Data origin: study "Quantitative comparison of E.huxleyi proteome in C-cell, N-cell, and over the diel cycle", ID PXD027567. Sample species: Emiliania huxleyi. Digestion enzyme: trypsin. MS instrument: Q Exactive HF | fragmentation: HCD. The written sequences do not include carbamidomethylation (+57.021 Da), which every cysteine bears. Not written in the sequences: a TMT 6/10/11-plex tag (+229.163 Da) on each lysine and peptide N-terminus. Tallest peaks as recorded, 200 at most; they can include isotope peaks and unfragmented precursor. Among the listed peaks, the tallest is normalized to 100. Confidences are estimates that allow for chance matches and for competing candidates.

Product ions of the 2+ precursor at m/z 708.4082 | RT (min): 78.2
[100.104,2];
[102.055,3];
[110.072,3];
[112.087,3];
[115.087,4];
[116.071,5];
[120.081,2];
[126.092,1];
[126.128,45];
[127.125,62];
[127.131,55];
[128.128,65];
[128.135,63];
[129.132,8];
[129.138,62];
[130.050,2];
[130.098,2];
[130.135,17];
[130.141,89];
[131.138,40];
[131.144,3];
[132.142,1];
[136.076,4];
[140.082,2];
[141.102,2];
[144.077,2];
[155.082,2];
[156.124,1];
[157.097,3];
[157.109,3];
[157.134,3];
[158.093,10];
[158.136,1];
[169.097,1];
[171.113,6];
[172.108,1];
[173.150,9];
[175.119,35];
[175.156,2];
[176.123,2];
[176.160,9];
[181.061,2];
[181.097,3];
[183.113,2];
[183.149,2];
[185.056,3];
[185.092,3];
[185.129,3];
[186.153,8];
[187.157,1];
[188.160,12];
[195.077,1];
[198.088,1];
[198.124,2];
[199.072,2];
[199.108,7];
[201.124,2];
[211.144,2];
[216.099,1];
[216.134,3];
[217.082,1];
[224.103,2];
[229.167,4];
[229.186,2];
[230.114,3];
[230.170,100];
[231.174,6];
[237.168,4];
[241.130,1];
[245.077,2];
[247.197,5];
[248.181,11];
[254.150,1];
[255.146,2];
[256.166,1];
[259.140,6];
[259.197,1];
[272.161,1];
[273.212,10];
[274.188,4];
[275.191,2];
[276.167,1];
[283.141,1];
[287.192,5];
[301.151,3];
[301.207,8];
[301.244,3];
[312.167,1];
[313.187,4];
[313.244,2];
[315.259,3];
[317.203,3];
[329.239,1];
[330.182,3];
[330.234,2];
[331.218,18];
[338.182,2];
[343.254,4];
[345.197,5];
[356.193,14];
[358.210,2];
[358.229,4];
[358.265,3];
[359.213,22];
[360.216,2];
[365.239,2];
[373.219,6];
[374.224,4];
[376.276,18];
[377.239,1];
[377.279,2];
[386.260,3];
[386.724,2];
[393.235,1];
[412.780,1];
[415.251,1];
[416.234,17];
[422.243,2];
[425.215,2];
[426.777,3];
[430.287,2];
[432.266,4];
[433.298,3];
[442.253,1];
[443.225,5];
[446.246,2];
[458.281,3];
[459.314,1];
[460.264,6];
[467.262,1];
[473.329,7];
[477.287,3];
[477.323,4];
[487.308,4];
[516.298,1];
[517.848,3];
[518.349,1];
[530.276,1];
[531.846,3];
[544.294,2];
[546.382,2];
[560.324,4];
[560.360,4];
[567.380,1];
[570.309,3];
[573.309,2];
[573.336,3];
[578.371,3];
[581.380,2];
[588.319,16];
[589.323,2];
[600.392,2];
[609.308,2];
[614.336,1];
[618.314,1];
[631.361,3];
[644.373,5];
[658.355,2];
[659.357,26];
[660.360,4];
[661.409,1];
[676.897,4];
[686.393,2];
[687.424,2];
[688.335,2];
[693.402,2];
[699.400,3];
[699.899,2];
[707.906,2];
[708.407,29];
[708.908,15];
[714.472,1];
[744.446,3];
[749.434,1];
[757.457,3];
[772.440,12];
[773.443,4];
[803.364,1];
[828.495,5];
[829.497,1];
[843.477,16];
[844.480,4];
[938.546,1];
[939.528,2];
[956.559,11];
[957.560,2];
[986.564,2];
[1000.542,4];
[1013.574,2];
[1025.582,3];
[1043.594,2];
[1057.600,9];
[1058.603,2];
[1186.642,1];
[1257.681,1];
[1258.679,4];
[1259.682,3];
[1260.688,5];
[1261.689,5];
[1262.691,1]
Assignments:
| m/z | ion |
|---|---|
| 102.055 | immonium E |
| 112.087 | immonium R-NH3 |
| 126.128 | reporter ion |
| 127.125 | reporter ion |
| 127.131 | reporter ion |
| 128.128 | reporter ion |
| 128.135 | reporter ion |
| 129.132 | reporter ion |
| 129.138 | reporter ion |
| 130.135 | reporter ion |
| 130.141 | reporter ion |
| 131.138 | reporter ion |
| 131.144 | reporter ion |
| 132.142 | reporter ion 13C |
| 157.109 | y_1-H2O |
| 158.093 | y_1-NH3 |
| 175.119 | y_1 |
| 176.123 | y_1 13C |
| 230.170 | tag ion |
| 231.174 | tag ion 13C |
| 254.150 | int(ALS-H2O) |
| 256.166 | int(ALA) |
| 259.140 | y_2-NH3 |
| 272.161 | int(ALS) |
| 276.167 | y_2 |
| 283.141 | int(TQA-H2O) |
| 301.151 | int(TQA) |
| 313.187 | int(QAL) |
| 331.218 | a_1 |
| 356.193 | y_3-NH3 |
| 359.213 | b_1 |
| 360.216 | b_1 13C |
| 373.219 | y_3 |
| 432.266 | a_2 |
| 442.253 | b_2-H2O |
| 443.225 | y_4-NH3 |
| 460.264 | b_2 |
| 560.324 | a_3 |
| 570.309 | b_3-H2O |
| 573.336 | y_5 |
| 588.319 | b_3 |
| 589.323 | b_3 13C |
| 631.361 | a_4 |
| 644.373 | y_6 |
| 659.357 | b_4 |
| 660.360 | b_4 13C |
| 699.400 | precursor-H2O²⁺ |
| 699.899 | precursor-H2O²⁺ 13C |
| 708.407 | precursor²⁺ |
| 708.908 | precursor²⁺ 13C |
| 744.446 | a_5 |
| 757.457 | y_7 |
| 772.440 | b_5 |
| 773.443 | b_5 13C |
| 828.495 | y_8 |
| 829.497 | y_8 13C |
| 843.477 | b_6 |
| 844.480 | b_6 13C |
| 938.546 | b_7-H2O |
| 939.528 | b_7-NH3 |
| 956.559 | b_7 |
| 957.560 | b_7 13C |
| 1025.582 | b_8-H2O |
| 1043.594 | b_8 |
| 1057.600 | y_10 |
| 1058.603 | y_10 13C |
Peptide matches:
1. ETQALALSPTR (confident)
Calculated mass: 1414.7983 Da; Precursor mass error: +2.5 ppm; Intensity explained: 71%; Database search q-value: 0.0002; Source protein: RNA helicase (EMIHUDRAFT_451926, R1BUL9); Observed mass: 1414.802 Da